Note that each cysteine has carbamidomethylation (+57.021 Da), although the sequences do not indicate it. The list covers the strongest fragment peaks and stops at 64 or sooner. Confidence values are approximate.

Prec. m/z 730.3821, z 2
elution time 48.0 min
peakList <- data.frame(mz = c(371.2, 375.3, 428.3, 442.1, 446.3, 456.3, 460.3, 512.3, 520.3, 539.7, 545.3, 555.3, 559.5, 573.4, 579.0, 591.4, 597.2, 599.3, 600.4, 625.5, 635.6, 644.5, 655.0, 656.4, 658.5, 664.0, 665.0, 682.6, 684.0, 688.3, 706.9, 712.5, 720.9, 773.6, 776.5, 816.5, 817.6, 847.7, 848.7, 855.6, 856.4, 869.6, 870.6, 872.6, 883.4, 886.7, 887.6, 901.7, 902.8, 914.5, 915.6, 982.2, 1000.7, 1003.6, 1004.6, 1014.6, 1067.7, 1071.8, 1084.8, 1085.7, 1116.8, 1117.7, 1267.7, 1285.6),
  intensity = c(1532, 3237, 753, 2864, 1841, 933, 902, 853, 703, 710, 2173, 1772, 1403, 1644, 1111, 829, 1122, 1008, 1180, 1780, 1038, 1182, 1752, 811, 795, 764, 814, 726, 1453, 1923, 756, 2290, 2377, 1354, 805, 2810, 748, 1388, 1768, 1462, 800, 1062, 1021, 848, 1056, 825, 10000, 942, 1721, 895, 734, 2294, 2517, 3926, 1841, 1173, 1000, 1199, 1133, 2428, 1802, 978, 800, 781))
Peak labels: y8 (887.6), y3 (375.3), y7 (816.5), y9 (1000.7), b10 (1085.7), a5 (545.3), y6 (688.3), y4 (446.3), b5-18 (555.3), b5 (573.4), b3-18 (371.2), y5 (559.5), y10 (1071.8), b6 (644.5), y11^2 (600.4), b9 (1014.6), y8-18 (869.6), b8-18 (883.4), b10-18 (1067.7), b4 (460.3), b12-18 (1267.7), b12 (1285.6), y4-18 (428.3), y7 isotope (817.6)
Interpretation: EMQAIAQELASLR
P(correct): 0.99
Next best: none found
Modified residues: none; Chemical formula: C61H106N18O21S; Precursor mass error: -0.3 ppm; Share of listed intensity explained: 46%; Bond coverage: 10 of 12; Protein match: UPF0435 protein YfkK (yfkK, O35019); Residues: 58-70; Observed mass: 1458.750 Da; Termini: one end was not made by the enzyme

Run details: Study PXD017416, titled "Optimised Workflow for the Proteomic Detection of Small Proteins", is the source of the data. The origin of the sample is Bacillus subtilis subsp. subtilis str. 168. Sample conditions: strain: 168 trp+; material: cells (intracellular proteins); extract: Arg-C digest; method: LTQ Orbitrap Elite, CID. Fragmented by CID. The fragment scans are low resolution (about ±0.5 m/z).